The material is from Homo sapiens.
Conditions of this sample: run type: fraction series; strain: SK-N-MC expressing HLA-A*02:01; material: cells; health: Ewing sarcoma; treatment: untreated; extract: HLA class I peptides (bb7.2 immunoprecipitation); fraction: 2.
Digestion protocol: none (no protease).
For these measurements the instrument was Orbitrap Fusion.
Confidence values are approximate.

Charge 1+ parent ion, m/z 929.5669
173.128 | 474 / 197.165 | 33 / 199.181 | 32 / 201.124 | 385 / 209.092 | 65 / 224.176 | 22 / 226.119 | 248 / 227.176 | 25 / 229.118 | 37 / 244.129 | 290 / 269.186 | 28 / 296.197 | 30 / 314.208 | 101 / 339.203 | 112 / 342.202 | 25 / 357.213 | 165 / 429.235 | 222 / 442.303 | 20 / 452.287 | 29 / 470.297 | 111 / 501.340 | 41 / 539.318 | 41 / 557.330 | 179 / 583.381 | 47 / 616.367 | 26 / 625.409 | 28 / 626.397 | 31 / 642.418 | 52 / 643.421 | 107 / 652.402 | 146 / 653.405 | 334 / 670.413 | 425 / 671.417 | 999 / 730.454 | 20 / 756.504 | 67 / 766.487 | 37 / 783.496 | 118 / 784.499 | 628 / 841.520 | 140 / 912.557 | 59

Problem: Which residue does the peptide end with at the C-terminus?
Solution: Alanine (A)

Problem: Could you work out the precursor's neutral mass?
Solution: By the relation M = (m/z − 1.00728) × 1, M is 928.560 Da.

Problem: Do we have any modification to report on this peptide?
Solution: No modification to report.

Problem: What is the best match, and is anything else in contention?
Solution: SLLDKIIGA, probability 0.98

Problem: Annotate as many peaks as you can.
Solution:
173.13,a2
670.41,b6
201.12,b2
429.24,b4
557.33,b5
357.21,int(LDK)
652.40,b6-H2O
783.50,b7
470.30,int(LLDK)
314.21,b3
642.42,a6
539.32,b5-H2O
501.34,y5
616.37,y6
342.20,int(LLD)